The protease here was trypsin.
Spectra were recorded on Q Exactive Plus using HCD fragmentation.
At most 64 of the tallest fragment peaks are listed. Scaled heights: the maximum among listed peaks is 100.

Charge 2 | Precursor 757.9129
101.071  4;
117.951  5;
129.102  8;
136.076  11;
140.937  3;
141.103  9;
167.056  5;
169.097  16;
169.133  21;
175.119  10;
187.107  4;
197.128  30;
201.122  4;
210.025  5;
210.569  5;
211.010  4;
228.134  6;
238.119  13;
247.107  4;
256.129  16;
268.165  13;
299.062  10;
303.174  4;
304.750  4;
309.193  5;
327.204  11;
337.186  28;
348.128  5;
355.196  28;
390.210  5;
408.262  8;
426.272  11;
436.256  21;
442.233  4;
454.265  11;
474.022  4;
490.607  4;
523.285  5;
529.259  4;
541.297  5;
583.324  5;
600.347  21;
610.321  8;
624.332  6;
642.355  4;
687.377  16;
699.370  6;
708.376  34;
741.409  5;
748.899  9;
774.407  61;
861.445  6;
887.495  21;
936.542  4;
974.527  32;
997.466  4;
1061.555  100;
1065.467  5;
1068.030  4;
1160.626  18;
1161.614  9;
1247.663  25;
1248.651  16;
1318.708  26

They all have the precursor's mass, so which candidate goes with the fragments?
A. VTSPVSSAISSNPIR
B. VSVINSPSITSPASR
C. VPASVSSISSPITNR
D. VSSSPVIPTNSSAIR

C, that is, VPASVSSISSPITNR. How many b and y ions match? 3 for A, 4 for B, 18 for C and 3 for D.

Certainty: high, 99%
Peak assignments: 141.103 -> internal PA-28, 169.097 -> internal PA, 169.133 -> a2, 175.119 -> y1, 187.107 -> internal SV, 197.128 -> b2, 201.122 -> internal SI, 238.119 -> internal PAS-18, 256.129 -> internal PAS, 268.165 -> b3, 327.204 -> a4, 337.186 -> b4-18, 355.196 -> b4, 390.210 -> y3, 426.272 -> a5, 436.256 -> b5-18, 454.265 -> b5, 523.285 -> b6-18, 529.259 -> internal PASVSS, 541.297 -> b6, 583.324 -> y5-17, 600.347 -> y5, 610.321 -> b7-18, 624.332 -> y12^2, 687.377 -> y6, 699.370 -> y14-18^2, 708.376 -> y14^2, 741.409 -> b8, 748.899 -> precursor-18^2, 774.407 -> y7, 887.495 -> y8, 974.527 -> y9, 1061.555 -> y10, 1160.626 -> y11, 1247.663 -> y12